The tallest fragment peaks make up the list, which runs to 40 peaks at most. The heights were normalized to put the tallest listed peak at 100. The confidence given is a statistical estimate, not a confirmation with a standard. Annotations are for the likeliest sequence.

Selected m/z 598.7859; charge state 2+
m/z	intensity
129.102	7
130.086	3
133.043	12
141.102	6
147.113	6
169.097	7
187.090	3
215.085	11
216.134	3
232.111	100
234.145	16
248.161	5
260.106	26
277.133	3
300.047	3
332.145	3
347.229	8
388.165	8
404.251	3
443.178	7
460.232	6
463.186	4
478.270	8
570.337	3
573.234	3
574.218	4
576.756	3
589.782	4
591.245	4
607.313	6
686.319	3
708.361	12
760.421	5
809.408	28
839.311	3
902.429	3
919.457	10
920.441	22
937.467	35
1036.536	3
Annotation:
147.113: y1 +K
234.145: y2 +S
347.229: y3 +I
478.270: y4 +M
607.313: y5 +E
708.361: y6 +T
809.408: y7 +T
937.467: y8 +Q
1036.536: y9 +V
260.106: b2 +C[Carbamidomethyl]V
388.165: b3 +Q
129.102: y1-H2O
130.086: y1-NH3
216.134: y2-H2O
919.457: y8-H2O
920.441: y8-NH3
460.232: y8-H2O 2+
573.234: b5-NH3
133.043: a1
232.111: a2
589.782: parent-H2O 2+
332.145: int. TTE
463.186: int. TTEM
Candidate peptides:
- C[Carbamidomethyl]VQTTEMISK [99%]
Mods: carbamidomethylation on C1
Calculated mass: 1195.5577 Da
Precursor error: -0.4 ppm
Share of listed intensity explained: 82%
Backbone bonds with an ion: 9 of 9
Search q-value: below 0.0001
Protein's organism: Sulfurospirillum multivorans
Order not fixed by the main ion series: none

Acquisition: Species listed for the study: Sulfurospirillum multivorans and Sulfurospirillum cavolei NBRC 109482. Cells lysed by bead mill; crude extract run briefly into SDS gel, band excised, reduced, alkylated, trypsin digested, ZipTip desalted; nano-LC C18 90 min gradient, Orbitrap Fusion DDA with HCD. Sample conditions: material: cells; extract: crude extract, short SDS gel cleanup. Protein digestion was performed with trypsin. The measurements used Orbitrap Fusion as the mass spectrometer and HCD for fragmentation.